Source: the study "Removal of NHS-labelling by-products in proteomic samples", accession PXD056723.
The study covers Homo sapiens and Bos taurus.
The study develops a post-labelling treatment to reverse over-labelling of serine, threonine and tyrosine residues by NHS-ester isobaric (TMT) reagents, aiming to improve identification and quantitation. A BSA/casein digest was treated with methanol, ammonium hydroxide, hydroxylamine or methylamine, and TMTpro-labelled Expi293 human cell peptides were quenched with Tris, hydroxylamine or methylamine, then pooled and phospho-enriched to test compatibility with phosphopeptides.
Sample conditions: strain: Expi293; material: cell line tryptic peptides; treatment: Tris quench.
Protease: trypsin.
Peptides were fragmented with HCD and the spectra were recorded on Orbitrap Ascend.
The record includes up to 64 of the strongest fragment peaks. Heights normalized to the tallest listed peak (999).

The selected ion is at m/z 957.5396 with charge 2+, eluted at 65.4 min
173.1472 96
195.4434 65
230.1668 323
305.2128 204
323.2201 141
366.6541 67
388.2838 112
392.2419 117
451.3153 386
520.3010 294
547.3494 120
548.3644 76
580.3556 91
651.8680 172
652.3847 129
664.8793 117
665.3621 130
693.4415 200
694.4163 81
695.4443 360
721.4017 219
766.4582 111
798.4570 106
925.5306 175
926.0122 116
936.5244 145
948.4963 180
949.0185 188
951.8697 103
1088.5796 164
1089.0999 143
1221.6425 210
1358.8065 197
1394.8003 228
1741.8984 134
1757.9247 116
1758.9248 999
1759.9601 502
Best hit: (+304.21)-SQPFTLQDLEK(+304.21)
Certainty: 0.99
Chemical formula: C74[13C]14H142N16[15N]4O26
Error: -5.7 ppm
Bond coverage: 6 of 10
Organism: Homo sapiens
What each peak is:
ion	m/z
whole tag	305.2128
b1	392.2419
y1	451.3153
b2	520.3010
y2	580.3556
y3	693.4415
y5	936.5244
precursor-NH3++	949.0185
b7-H2O	1088.5796
b8	1221.6425
y9	1394.8003